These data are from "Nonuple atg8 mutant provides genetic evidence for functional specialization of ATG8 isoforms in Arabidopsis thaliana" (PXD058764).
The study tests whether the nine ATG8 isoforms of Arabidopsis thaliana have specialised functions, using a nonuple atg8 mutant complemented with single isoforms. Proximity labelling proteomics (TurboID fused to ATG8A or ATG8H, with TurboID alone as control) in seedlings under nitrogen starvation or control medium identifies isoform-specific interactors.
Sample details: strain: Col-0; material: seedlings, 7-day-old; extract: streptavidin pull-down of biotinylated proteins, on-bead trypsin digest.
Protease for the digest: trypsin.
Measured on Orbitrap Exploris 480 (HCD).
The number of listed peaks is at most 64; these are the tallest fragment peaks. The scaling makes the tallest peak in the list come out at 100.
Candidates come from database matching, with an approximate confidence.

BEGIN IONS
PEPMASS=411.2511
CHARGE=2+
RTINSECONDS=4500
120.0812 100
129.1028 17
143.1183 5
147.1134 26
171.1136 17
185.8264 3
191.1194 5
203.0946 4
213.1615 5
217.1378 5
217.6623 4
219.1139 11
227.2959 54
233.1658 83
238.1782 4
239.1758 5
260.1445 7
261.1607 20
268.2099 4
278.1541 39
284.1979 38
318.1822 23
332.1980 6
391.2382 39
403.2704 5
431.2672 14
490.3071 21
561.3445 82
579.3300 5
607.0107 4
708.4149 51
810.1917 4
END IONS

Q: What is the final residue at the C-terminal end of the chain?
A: K (lysine).

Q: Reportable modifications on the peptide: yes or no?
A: No modification to report.

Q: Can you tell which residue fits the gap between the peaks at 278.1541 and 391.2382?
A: That is a gap of 113.0841, so it matches leucine or isoleucine (L/I) (residue mass 113.0841).

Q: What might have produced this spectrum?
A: LFAVLMK
Assignment confidence: 99%

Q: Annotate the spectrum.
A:
| m/z | ion |
|---|---|
| 120.0812 | immonium F |
| 233.1658 | a2 |
| 561.3445 | y5 |
| 708.4149 | y6 |
| 278.1541 | y2 |
| 391.2382 | y3 |
| 284.1979 | internal AVL |
| 147.1134 | y1 |
| 318.1822 | internal FAV |
| 490.3071 | y4 |
| 261.1607 | b2 |
| 171.1136 | internal AV |
| 129.1028 | y1-H2O |
| 431.2672 | b4 |
| 219.1139 | internal FA |
| 260.1445 | y2-H2O |
| 332.1980 | b3 |
| 213.1615 | internal VL |
| 403.2704 | a4 |
| 143.1183 | internal AV-CO |
| 191.1194 | internal FA-CO |